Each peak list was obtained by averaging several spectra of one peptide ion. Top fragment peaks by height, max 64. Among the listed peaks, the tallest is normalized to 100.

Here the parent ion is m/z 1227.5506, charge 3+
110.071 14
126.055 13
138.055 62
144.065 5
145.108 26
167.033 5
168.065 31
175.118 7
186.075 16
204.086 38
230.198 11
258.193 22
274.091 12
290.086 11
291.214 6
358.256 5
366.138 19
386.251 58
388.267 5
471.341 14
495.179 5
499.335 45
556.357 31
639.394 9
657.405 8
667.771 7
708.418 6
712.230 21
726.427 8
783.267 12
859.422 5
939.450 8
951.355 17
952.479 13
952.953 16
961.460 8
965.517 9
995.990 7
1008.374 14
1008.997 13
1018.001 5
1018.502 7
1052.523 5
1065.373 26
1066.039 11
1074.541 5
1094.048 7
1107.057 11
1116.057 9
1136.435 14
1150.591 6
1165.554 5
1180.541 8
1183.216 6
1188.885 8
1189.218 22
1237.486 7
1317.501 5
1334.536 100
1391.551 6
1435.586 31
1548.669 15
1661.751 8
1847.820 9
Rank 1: [+144.1021]-LQLGTS[+79.9663]QEGQGQTGSHGELLTPTAGGPAAGC[+57.0215]C[+57.0215]C[+57.0215]R 90%
PTMs: an iTRAQ 4-plex tag on the N-terminus, phosphorylation on S6, carbamidomethylation on C31, carbamidomethylation on C32 and carbamidomethylation on C33; Calculated monoisotopic mass: 3679.6300 Da; Intensity explained: 56%; Bonds covered: 18 of 33; Source protein: Calcium/calmodulin-dependent protein kinase type 1 (Camk1, Q91YS8); Residues: 319-352; Organism: Mus musculus
Annotated peaks:
1334.536: y13
386.251: b2
499.335: b3
556.357: b4
1435.586: y14
145.108: tag ion
258.193: b1
712.230: y5
951.355: y8
1548.669: y15
1136.435: y11
471.341: a3
1008.374: y9
110.071: immonium H
783.267: y6
230.198: a1
639.394: b5-H2O
1847.820: y18
961.460: b18-H3PO4++
726.427: b6-H3PO4
657.405: b5
1661.751: y16
175.118: y1
1018.502: b19-H3PO4++ iso1
667.771: y13++
1237.486: y12
495.179: y3
358.256: a2
1317.501: y13-NH3
1074.541: b20-H3PO4++
1018.001: b19-H3PO4++

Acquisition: Origin (species): Mus musculus. Frag. method: HCD.